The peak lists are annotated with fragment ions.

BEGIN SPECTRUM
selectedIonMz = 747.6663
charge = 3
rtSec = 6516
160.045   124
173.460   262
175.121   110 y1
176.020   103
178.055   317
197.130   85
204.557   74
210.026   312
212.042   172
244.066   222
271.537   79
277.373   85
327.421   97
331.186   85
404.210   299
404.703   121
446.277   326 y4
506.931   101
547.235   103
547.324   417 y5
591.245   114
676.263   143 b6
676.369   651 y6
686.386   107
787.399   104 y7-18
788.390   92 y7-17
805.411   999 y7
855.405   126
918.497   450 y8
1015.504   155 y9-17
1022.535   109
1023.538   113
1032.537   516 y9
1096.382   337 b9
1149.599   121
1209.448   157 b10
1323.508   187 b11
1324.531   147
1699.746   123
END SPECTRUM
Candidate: GKDDMEMC(cam)ELNLEETGLTR - firm
Chemical formula: C89H149N25O36S3 | Calculated monoisotopic mass: 2239.9759 Da | Error: +0.5 ppm | Explained intensity: 56% | Bond coverage: 9 of 18 | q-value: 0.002 | Source protein: Unconventional myosin-VI (MYO6, Q9UM54) | Location: 1229-1247 | Species: Homo sapiens | Measured neutral mass: 2239.977 Da | Cleavage: one end was not made by the enzyme | Order taken from the database: G1-E6, M7-E9, G16-T18

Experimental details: The sample is from Homo sapiens. Recorded for this sample: strain: Huh7.5; material: hepatoma cells; treatment: transfected with eYFP-ATZ; extract: GFP-Trap pull-down of eYFP-ATZ. The protein sample was treated with trypsin for digestion. Fragmentation method: HCD.